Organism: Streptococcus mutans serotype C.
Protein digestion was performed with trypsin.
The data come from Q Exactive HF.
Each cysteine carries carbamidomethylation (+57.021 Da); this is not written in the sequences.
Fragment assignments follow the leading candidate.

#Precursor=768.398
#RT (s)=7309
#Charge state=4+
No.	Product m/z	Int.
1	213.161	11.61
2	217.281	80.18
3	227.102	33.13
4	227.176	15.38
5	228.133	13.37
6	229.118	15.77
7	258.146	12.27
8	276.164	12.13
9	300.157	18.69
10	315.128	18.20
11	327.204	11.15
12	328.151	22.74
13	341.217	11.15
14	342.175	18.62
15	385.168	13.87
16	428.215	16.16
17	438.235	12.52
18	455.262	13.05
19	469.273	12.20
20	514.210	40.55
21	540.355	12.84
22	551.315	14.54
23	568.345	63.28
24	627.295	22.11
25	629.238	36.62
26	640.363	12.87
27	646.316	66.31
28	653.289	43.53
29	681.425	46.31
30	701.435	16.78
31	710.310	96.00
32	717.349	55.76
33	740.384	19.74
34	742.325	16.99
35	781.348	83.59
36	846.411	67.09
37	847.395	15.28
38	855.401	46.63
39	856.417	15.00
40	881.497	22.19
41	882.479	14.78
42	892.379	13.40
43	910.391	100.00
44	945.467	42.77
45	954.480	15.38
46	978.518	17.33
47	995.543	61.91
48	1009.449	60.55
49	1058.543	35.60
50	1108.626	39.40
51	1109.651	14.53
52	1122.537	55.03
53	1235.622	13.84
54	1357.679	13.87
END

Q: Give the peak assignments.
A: 276.164 = y2 +TR; 653.289 = y5 +TEM[+15.9949]; 710.310 = y6 +G; 781.348 = y7 +A; 910.391 = y8 +E; 1009.449 = y9 +V; 1122.537 = y10 +L; 1235.622 = y11 +I; 227.176 = b2 +LL; 341.217 = b3 +N; 469.273 = b4 +Q; 568.345 = b5 +V; 681.425 = b6 +I; 881.497 = b8 +AE; 995.543 = b9 +N; 1108.626 = b10 +L; 646.316 = y6-CH4SO; 717.349 = y7-CH4SO; 892.379 = y8-H2O; 1058.543 = y10-CH4SO; 1357.679 = y13-CH4SO; 551.315 = b5-NH3; 978.518 = b9-NH3; 227.102 = internal PE; 228.133 = internal LN; 229.118 = internal VE; 315.128 = internal AEN; 342.175 = internal NQV; 385.168 = internal PETG; 428.215 = internal IAEN; 514.210 = internal PETGE; 627.295 = internal PETGEI

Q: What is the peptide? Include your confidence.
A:
#1 LLNQVIAENLVDPETGEILVEAGTEM[+15.9949]TR - 99%

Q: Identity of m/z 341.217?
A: m/z 341.217 is labelled b3, which refers to the first 3 residues (LLN), charge 1+.

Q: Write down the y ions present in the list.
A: y2, y5, y6, y7, y8, y9, y10 and y11.